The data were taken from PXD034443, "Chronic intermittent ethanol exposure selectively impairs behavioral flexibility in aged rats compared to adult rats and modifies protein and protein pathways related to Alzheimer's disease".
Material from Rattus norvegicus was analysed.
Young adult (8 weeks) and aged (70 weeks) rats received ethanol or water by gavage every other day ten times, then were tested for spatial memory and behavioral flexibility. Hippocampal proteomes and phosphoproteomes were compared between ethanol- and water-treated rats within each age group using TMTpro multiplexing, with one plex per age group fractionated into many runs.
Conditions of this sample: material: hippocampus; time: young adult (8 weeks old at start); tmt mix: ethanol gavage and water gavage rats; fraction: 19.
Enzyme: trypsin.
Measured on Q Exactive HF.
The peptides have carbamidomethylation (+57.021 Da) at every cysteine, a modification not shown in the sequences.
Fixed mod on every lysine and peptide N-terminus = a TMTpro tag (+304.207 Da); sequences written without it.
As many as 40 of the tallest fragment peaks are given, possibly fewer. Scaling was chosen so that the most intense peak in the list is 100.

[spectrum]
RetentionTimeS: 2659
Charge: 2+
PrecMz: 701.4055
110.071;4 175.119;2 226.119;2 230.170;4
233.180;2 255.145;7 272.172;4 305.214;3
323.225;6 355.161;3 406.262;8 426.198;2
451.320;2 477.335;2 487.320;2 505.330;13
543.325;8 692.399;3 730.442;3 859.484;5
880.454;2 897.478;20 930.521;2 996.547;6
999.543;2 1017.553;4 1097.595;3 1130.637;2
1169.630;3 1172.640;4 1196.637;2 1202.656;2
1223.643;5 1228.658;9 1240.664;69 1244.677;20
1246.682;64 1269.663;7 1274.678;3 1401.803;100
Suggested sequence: TVPQEASLPR - 99%
Modified residues: only the fixed ones
Molecular formula: C55[13C]7H105N15[15N]2O19
Explained intensity: 49%
Bond coverage: 8 of 9
Source protein: H(+)/Cl(-) exchange transporter 7 (Clcn7, P51799)
Measured neutral mass: 1400.796 Da
Specificity: one end was not made by the enzyme
Labelled peaks: y1 175.119, y2-NH3 255.145, y2 272.172, cleaved tag 305.214, internal PQE 355.161, b1 406.262, internal PQEA 426.198, a2 477.335, b2-H2O 487.320, b2 505.330, y5 543.325, precursor-H2O^2 692.399, b4 730.442, b5 859.484, y8-NH3 880.454, y8 897.478, b6 930.521, y9 996.547, b7-H2O 999.543, b7 1017.553, b8 1130.637, precursor 1401.803